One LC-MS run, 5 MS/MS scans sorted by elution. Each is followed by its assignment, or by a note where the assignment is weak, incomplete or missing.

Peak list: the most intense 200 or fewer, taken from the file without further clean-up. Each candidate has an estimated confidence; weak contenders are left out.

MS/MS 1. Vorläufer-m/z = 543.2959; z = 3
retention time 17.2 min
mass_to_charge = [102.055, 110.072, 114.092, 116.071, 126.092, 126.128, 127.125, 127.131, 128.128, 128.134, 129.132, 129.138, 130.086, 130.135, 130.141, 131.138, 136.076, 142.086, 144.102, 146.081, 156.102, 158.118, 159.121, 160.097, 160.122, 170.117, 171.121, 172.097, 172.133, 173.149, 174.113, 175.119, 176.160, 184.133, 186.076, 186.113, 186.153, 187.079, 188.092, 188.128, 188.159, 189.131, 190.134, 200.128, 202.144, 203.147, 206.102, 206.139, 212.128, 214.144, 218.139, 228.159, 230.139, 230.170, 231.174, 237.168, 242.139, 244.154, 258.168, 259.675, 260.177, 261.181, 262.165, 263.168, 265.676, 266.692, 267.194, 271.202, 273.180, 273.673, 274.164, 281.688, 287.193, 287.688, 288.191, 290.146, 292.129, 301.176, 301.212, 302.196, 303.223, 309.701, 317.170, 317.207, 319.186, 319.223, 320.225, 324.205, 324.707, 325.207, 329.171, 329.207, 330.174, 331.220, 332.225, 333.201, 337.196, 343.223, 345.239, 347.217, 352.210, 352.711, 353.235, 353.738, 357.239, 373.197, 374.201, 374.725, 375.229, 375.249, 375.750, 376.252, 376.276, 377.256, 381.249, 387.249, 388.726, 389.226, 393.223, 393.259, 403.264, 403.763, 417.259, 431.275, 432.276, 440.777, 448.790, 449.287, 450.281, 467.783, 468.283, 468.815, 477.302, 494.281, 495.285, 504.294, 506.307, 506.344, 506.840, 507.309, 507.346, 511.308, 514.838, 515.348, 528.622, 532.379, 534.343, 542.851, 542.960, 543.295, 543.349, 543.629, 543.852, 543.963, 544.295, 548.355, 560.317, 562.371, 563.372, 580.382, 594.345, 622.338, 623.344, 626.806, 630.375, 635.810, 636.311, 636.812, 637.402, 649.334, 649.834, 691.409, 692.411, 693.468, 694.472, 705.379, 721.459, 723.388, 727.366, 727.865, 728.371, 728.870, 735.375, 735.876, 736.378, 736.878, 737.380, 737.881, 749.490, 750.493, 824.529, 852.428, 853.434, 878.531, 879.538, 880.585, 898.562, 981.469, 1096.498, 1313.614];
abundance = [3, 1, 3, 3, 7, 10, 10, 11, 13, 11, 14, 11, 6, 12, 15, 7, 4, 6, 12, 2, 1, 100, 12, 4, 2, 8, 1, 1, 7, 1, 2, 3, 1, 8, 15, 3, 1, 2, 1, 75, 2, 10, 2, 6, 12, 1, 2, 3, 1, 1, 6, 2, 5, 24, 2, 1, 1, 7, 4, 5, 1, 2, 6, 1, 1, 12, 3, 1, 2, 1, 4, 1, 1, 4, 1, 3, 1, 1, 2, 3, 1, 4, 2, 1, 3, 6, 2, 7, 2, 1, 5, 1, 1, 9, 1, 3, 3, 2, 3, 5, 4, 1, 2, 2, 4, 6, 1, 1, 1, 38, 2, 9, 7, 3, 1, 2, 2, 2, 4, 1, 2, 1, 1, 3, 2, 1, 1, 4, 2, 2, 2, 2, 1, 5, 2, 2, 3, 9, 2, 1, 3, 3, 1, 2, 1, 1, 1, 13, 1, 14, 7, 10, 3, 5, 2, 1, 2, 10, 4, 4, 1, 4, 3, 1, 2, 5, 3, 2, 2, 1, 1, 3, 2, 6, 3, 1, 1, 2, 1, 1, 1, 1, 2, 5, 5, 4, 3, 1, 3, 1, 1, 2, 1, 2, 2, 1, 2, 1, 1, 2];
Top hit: (tmt)-TYQTEEDRK(tmt) - 90%
Modifications: a TMT 6/10/11-plex tag on the N-terminus and a TMT 6/10/11-plex tag on K9
Monoisotopic mass: 1626.8619 Da
Precursor error: +2.4 ppm
Neutral mass: 1626.866 Da
Fragment assignments: imm(E) = 102.055; tag reporter = 126.128; tag reporter = 127.125; tag reporter = 127.131; tag reporter = 128.128; tag reporter = 128.134; tag reporter = 129.132; tag reporter = 129.138; tag reporter = 130.135; tag reporter = 130.141; tag reporter = 131.138; imm(Y) = 136.076; whole tag = 230.170; whole tag M+1 = 231.174; y2++ = 266.692; y2++ M+1 = 267.194; a1+ = 303.223; y3++ = 324.205; y3++ M+1 = 324.707; y3++ M+2 = 325.207; b1+ = 331.220; b1+ M+1 = 332.225; y1+ = 376.276; y4++ = 388.726; y4++ M+1 = 389.226; b2+ = 494.281; b2+ M+1 = 495.285; y2-NH3+ = 515.348; y2+ = 532.379; precursor+++ = 543.295; precursor+++ M+1 = 543.629; precursor+++ M+2 = 543.963; precursor+++ M+3 = 544.295; a3+ = 594.345; b3+ = 622.338; b3+ M+1 = 623.344; b8++ = 626.806; y3-NH3+ = 630.375; y8++ = 649.334; y8++ M+1 = 649.834; b4-H2O+ = 705.379; b4+ = 723.388; b5+ = 852.428; b5+ M+1 = 853.434; b6+ = 981.469; b7+ = 1096.498

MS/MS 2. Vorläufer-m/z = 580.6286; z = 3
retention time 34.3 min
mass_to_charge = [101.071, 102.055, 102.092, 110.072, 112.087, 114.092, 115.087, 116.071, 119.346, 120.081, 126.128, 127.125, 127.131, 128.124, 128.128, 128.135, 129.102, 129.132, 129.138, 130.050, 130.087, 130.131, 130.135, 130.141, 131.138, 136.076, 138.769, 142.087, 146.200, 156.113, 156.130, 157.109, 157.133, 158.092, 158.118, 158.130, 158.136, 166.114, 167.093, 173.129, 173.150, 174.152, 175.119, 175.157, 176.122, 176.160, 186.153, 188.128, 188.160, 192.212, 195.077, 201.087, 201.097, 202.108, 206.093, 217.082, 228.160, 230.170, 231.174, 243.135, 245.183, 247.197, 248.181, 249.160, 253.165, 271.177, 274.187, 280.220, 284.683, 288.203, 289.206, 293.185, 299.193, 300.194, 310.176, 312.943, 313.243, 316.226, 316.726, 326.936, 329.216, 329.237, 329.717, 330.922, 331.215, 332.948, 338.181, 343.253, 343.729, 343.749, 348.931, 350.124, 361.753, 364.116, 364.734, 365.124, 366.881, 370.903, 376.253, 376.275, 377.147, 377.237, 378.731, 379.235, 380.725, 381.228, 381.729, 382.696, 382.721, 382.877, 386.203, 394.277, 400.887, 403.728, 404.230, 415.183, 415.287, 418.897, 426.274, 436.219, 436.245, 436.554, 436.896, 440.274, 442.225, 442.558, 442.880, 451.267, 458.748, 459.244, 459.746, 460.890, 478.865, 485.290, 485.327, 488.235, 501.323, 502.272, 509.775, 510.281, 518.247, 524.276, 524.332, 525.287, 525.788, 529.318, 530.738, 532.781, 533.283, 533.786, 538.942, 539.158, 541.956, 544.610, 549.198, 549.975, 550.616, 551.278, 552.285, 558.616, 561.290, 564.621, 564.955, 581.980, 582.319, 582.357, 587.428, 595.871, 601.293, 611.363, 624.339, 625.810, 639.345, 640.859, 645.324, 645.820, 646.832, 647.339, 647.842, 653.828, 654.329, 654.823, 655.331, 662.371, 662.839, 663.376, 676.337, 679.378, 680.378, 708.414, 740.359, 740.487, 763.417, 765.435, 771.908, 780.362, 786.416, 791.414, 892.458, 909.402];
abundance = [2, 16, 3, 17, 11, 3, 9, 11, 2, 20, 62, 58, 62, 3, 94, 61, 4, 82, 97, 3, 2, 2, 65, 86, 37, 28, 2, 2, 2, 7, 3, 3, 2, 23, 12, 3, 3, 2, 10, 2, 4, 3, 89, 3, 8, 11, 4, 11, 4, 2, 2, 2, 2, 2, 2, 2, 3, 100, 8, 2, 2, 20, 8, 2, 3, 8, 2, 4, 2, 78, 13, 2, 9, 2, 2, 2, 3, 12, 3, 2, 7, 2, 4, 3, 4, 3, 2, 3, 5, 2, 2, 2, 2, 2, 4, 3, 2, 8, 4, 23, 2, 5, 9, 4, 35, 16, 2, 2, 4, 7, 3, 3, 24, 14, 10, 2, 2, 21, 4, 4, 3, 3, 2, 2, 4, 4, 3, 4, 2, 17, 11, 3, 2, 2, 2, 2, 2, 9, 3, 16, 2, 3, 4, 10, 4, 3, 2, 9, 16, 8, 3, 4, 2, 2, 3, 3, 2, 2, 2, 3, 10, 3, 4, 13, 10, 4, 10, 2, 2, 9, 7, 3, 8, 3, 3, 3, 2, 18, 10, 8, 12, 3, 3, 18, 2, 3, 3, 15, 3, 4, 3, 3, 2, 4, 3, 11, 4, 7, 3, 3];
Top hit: (tmt)-K(tmt)YEFGESDLR + a calcium ion in place of two protons (+37.947 Da) (site open) - 90%
Protein's organism: Mus musculus
Neutral mass: 1738.864 Da
Fragment assignments: imm(E) = 102.055; imm(R-NH3) = 112.087; imm(F) = 120.081; tag reporter = 126.128; tag reporter = 127.125; tag reporter = 127.131; tag reporter = 128.124; tag reporter = 128.128; tag reporter = 128.135; tag reporter = 129.132; tag reporter = 129.138; tag reporter = 130.131; tag reporter = 130.135; tag reporter = 130.141; tag reporter = 131.138; imm(Y) = 136.076; y1-H2O+ = 157.109; y1-NH3+ = 158.092; y1+ = 175.119; y1+ M+1 = 176.122; whole tag = 230.170; whole tag M+1 = 231.174; y2-NH3+ = 271.177; y2+ = 288.203; y2+ M+1 = 289.206; y3-NH3+ = 386.203; b3++ = 459.244; b3++ M+1 = 459.746; b4++ = 532.781; b5-H2O++ = 552.285; b5++ = 561.290; b1+ = 587.428; y5-H2O+ = 601.293; b6++ = 625.810

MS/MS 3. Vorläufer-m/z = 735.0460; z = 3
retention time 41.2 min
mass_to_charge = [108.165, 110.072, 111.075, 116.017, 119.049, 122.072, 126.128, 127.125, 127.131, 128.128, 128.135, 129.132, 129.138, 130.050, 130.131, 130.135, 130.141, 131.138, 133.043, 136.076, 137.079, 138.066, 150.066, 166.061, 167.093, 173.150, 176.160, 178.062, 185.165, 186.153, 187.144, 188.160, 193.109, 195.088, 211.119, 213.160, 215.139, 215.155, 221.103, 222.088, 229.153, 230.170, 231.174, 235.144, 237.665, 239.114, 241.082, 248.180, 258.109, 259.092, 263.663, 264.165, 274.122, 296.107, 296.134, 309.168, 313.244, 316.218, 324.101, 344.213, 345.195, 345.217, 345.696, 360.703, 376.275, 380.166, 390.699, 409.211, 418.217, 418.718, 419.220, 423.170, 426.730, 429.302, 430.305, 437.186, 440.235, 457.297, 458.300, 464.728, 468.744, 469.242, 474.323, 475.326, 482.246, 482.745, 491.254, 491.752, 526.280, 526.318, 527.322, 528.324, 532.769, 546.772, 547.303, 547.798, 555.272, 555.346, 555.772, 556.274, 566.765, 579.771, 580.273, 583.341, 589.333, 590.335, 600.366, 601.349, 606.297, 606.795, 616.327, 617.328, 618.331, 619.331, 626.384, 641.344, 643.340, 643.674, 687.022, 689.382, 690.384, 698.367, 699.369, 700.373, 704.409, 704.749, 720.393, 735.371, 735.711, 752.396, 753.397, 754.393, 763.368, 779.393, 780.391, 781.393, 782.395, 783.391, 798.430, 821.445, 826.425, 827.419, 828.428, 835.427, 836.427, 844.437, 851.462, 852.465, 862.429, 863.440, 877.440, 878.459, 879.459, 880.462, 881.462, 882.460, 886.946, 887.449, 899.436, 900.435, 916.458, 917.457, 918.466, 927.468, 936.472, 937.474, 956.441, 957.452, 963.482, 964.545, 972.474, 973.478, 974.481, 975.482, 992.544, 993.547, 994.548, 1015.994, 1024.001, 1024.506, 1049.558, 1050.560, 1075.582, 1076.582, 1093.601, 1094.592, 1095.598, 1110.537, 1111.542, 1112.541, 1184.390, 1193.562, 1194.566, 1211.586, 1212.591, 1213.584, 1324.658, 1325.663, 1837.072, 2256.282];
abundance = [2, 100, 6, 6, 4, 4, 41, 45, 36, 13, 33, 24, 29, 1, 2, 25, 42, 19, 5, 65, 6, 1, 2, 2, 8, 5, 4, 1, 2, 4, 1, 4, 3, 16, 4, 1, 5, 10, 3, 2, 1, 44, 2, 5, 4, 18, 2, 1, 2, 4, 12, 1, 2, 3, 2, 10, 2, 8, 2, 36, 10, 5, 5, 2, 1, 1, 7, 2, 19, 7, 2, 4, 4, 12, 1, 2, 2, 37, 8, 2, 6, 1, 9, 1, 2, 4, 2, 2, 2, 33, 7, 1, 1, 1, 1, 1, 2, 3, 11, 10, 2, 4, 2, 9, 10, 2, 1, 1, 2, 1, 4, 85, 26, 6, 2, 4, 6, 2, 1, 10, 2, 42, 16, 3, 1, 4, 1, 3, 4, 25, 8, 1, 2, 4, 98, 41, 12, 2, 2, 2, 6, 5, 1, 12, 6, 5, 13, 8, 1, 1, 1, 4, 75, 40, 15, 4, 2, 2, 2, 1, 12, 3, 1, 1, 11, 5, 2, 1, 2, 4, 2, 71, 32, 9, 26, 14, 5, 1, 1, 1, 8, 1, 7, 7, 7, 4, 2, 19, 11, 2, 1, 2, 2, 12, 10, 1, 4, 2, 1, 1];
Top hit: (tmt)-NIC(cam)YVITHGD(-h2o)AK(tmt)DQE - 40%; (tmt)-NIC(cam)YVITHGDAK(tmt)D(-h2o)QE - 40%
Neutral mass: 2202.116 Da
Fragment assignments (first sequence): imm(H) = 110.072; imm(H) M+1 = 111.075; tag reporter = 126.128; tag reporter = 127.125; tag reporter = 127.131; tag reporter = 128.128; tag reporter = 128.135; tag reporter = 129.132; tag reporter = 129.138; y1-H2O+ = 130.050; tag reporter = 130.131; tag reporter = 130.135; tag reporter = 130.141; tag reporter = 131.138; imm(C(cam)) = 133.043; imm(Y) = 136.076; imm(Y) M+1 = 137.079; HG-CO internal = 167.093; VI-CO internal = 185.165; IT-CO internal = 187.144; HG internal = 195.088; TH-CO internal = 211.119; VI internal = 213.160; IT internal = 215.139; TH-H2O internal = 221.103; whole tag = 230.170; whole tag M+1 = 231.174; TH internal = 239.114; y2-H2O+ = 258.109; y2-NH3+ = 259.092; IC(cam) internal = 274.122; C(cam)Y-CO internal = 296.107; THG internal = 296.134; a1+ = 316.218; C(cam)Y internal = 324.101; b1+ = 344.213; b1+ M+1 = 345.217; C(cam)YV internal = 423.170; a2+ = 429.302; a2+ M+1 = 430.305; IC(cam)Y internal = 437.186; b2+ = 457.297; b2+ M+1 = 458.300; D(-h2o)AK(tmt) internal = 526.318; D(-h2o)AK(tmt) internal M+1 = 527.322; D(-h2o)AK(tmt) internal M+2 = 528.324; y8-H2O++ = 546.772; y8++ = 555.772; y8++ M+1 = 556.274; GD(-h2o)AK(tmt) internal = 583.341; a3+ = 589.333; a3+ M+1 = 590.335; K(tmt)DQ internal = 601.349; y9++ = 606.297; y9++ M+1 = 606.795; b3+ = 617.328; b3+ M+1 = 618.331; b3+ M+2 = 619.331; D(-h2o)AK(tmt)D internal = 641.344; a4+ = 752.396; a4+ M+1 = 753.397; a4+ M+2 = 754.393; b4-NH3+ = 763.368; b4+ = 780.391; b4+ M+1 = 781.393; b4+ M+2 = 782.395; b4+ M+3 = 783.391; a5+ = 851.462; a5+ M+1 = 852.465; b5-NH3+ = 862.429; b5+ = 879.459; b5+ M+1 = 880.462; b5+ M+2 = 881.462; b5+ M+3 = 882.460; y6-NH3+ = 899.436; y6-NH3+ M+1 = 900.435; y6+ = 916.458; y6+ M+1 = 917.457; y6+ M+2 = 918.466; a6+ = 964.545; y7+ = 973.478; y7+ M+1 = 974.481; y7+ M+2 = 975.482; b6+ = 992.544; b6+ M+1 = 993.547; b6+ M+2 = 994.548; b7-H2O+ = 1075.582; b7-H2O+ M+1 = 1076.582; b7+ = 1093.601; y8+ = 1110.537; y8+ M+1 = 1111.542; y8+ M+2 = 1112.541; y9+ = 1211.586; y9+ M+1 = 1212.591; y9+ M+2 = 1213.584; y10+ = 1324.658; y10+ M+1 = 1325.663

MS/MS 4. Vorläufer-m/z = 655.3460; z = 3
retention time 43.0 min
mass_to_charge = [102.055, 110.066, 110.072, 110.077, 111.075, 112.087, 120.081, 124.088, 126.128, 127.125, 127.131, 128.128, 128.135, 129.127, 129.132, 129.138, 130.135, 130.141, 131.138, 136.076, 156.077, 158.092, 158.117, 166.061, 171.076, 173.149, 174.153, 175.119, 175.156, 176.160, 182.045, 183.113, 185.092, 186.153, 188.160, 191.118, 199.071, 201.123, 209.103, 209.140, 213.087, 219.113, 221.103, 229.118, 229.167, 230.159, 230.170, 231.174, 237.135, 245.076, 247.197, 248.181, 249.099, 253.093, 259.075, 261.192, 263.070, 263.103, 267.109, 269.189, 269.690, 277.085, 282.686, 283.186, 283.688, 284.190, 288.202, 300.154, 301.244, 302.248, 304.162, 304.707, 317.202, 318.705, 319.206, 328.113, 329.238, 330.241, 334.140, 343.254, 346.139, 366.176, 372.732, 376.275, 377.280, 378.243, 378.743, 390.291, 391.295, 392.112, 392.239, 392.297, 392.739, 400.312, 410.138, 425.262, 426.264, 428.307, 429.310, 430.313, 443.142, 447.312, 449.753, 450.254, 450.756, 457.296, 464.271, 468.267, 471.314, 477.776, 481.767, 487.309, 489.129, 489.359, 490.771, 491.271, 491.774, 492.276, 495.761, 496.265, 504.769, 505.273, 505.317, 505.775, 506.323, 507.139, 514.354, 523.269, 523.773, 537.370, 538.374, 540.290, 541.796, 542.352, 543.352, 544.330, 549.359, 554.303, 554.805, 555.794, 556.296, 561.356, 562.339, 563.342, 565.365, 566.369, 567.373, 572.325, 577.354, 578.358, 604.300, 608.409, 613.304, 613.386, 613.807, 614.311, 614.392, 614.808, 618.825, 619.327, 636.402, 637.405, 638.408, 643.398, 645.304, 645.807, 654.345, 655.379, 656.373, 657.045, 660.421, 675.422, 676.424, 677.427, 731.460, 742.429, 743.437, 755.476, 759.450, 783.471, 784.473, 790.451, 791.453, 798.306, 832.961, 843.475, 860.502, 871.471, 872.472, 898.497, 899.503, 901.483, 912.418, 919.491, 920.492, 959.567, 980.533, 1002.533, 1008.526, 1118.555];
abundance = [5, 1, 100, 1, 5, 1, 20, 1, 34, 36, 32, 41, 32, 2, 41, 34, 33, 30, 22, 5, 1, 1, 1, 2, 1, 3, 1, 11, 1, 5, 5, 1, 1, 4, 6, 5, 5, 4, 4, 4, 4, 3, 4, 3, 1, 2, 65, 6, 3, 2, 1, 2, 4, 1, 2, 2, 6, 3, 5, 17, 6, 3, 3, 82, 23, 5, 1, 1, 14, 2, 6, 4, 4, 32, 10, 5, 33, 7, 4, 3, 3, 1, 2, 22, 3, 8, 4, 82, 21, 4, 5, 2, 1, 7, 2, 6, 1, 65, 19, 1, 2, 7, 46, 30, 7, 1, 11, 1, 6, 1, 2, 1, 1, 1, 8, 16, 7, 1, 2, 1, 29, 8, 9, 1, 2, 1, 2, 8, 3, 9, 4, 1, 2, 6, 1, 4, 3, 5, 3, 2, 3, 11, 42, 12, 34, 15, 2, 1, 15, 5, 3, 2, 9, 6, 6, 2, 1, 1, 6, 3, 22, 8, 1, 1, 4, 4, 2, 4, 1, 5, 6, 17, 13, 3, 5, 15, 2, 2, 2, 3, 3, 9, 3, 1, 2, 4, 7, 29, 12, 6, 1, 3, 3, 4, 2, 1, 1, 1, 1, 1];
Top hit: no reliable match
Neutral mass: 1963.016 Da

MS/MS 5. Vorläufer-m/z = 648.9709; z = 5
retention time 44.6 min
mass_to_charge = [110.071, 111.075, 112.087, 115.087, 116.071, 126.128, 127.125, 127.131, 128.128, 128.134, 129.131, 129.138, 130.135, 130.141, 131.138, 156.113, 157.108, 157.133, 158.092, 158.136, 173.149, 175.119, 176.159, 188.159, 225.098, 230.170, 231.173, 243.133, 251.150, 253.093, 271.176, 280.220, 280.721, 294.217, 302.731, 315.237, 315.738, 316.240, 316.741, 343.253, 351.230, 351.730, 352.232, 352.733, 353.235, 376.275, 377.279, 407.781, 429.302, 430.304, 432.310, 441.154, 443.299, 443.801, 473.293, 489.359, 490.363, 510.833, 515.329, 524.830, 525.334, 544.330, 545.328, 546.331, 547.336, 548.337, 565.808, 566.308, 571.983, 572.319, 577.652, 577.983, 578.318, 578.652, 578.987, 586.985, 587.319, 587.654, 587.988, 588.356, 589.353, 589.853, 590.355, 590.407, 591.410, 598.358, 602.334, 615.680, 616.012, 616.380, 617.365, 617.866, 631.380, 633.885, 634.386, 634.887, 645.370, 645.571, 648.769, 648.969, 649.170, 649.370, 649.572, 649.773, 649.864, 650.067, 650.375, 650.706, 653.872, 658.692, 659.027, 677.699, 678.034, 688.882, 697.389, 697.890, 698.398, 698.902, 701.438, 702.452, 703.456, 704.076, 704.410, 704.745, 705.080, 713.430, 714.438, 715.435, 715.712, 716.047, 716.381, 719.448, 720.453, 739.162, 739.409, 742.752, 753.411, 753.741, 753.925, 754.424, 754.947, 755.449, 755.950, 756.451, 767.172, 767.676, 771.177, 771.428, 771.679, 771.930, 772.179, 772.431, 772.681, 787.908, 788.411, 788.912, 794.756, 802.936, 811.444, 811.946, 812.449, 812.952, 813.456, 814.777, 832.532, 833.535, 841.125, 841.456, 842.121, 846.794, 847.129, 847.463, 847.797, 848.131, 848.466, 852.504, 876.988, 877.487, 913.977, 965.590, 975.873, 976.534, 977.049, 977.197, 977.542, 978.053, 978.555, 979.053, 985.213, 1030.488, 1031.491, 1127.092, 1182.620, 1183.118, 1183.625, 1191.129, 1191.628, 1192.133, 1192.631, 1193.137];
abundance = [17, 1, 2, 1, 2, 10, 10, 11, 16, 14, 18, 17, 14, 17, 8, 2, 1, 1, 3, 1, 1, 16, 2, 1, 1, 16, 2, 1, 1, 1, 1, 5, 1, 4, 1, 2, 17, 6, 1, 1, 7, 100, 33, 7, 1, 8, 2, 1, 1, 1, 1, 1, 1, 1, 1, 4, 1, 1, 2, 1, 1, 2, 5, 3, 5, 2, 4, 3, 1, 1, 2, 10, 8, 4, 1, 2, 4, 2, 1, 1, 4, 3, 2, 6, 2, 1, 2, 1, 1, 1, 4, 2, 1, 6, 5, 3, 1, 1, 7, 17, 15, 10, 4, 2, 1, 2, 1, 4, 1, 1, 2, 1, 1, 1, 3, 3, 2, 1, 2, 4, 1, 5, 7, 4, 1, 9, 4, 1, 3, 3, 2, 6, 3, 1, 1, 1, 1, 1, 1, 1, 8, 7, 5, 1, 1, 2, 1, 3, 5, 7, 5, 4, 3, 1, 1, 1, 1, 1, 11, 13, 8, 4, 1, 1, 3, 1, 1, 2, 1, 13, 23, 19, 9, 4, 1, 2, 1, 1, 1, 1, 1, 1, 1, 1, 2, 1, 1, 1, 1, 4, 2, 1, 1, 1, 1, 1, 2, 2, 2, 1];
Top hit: (tmt)-K(tmt)DPSEDK(tmt)EDIEGNLLRPTGVALR at M+1 - 99%
Modifications: a TMT 6/10/11-plex tag on the N-terminus, a TMT 6/10/11-plex tag on K1 and a TMT 6/10/11-plex tag on K7
Monoisotopic mass: 3238.8130 Da
Protein's organism: Mus musculus
Neutral mass: 3239.818 Da (M+1 peak)
Fragment assignments: imm(R-NH3) = 112.087; tag reporter = 126.128; tag reporter = 127.125; tag reporter = 127.131; tag reporter = 128.128; tag reporter = 128.134; tag reporter = 129.131; tag reporter = 129.138; tag reporter = 130.135; tag reporter = 130.141; tag reporter = 131.138; y1-H2O+ = 157.108; y1-NH3+ = 158.092; y1+ = 175.119; whole tag = 230.170; whole tag M+1 = 231.173; IE internal = 243.133; y2-NH3+ = 271.176; b1++ = 294.217; b2++ = 351.730; b2++ M+1 = 352.232; b2++ M+2 = 352.733; b2++ M+3 = 353.235; DK(tmt) internal = 473.293; y5+ = 515.329; b6++ = 565.808; b6++ M+1 = 566.308; b9+++ = 577.983; b9+++ M+1 = 578.318; b9+++ M+2 = 578.652; b9+++ M+3 = 578.987; EDK(tmt) internal = 602.334; b10+++ = 615.680; b10+++ M+1 = 616.012; y6+ = 616.380; y12++ = 633.885; y12++ M+1 = 634.386; y12++ M+2 = 634.887; precursor-NH3^5 = 645.370; precursor-NH3^5 M+1 = 645.571; precursor^5 = 648.769; precursor^5 M+1 = 648.969; precursor^5 M+2 = 649.170; precursor^5 M+3 = 649.370; b11+++ = 658.692; b11+++ M+1 = 659.027; b12+++ = 677.699; b12+++ M+1 = 678.034; b2+ = 702.452; b2+ M+1 = 703.456; y17+++ = 704.076; y17+++ M+1 = 704.410; y17+++ M+2 = 704.745; y17+++ M+3 = 705.080; y7+ = 713.430; y7+ M+1 = 714.438; y7+ M+2 = 715.435; b13+++ = 715.712; b13+++ M+1 = 716.047; b13+++ M+2 = 716.381; b14+++ = 753.411; b14+++ M+1 = 753.741; y14++ = 754.947; y14++ M+1 = 755.449; y14++ M+2 = 755.950; y14++ M+3 = 756.451; y21+++ = 846.794; y21+++ M+1 = 847.129; y21+++ M+2 = 847.463; y21+++ M+3 = 847.797; y8-NH3+ = 852.504; y16++ = 876.988; y16++ M+1 = 877.487; y9-NH3+ = 965.590

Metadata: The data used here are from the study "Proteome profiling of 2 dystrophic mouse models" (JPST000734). The biological source of the sample is Mus musculus. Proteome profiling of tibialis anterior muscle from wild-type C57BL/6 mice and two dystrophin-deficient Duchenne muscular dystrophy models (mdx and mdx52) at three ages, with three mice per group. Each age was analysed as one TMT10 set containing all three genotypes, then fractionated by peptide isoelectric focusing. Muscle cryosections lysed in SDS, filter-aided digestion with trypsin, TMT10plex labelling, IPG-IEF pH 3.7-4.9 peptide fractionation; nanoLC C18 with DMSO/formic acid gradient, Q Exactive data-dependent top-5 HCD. Sample conditions: strain: C57BL/6 background; material: tibialis anterior muscle; health: mixed: healthy and Duchenne muscular dystrophy models; multiplexed genotypes: wild type, mdx, mdx52 (3 mice each); fraction: IEF fraction 64. Enzymatic digestion was performed using trypsin. MS2 spectra: HCD, acquired on Q Exactive.